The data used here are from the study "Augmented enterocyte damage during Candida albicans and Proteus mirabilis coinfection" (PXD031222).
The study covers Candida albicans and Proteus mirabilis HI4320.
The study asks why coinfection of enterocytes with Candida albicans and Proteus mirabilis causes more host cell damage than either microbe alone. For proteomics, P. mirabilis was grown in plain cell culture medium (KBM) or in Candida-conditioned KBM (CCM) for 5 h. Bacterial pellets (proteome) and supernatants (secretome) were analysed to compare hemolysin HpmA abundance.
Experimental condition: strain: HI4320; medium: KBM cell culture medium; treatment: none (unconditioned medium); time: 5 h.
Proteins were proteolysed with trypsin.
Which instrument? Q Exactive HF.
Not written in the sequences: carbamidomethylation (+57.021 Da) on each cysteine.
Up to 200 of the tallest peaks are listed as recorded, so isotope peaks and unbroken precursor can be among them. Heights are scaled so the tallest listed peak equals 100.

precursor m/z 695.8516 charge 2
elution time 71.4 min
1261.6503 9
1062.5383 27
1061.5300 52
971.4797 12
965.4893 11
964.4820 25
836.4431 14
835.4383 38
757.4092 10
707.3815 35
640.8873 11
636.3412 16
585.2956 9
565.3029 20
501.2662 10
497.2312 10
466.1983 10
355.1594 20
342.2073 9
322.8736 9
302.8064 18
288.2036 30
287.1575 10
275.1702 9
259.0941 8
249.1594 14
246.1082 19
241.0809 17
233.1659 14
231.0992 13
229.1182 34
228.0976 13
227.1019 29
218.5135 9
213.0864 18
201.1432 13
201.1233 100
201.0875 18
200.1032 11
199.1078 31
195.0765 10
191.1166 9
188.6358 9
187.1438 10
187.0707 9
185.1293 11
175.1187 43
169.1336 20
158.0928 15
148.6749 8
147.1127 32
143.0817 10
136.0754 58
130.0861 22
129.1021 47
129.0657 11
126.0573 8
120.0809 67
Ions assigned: y1 175.12, y2 288.20, y4 565.30, y5 636.34, y6 707.38, y7 835.44, y8 964.48, y9 1061.53, b2 229.12, y1-NH3 158.09, a2 201.12, internal-AA 143.08, internal-TP 199.11, internal-QA 200.10, internal-PE 227.10, internal-PEQ 355.16, internal-PEQAA 497.23, Imm-Y 136.08, y7 isotope 836.44, y8 isotope 965.49, y9 isotope 1062.54
Possible peptides: {"DLTPEQAAYNLR": 0.99}
Mods: none; Formula: C60H95N17O21; Share of listed intensity explained: 53%; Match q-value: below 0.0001; From protein: Galactose-1-phosphate uridylyltransferase (galT, B4F0A7); Residues: 329-340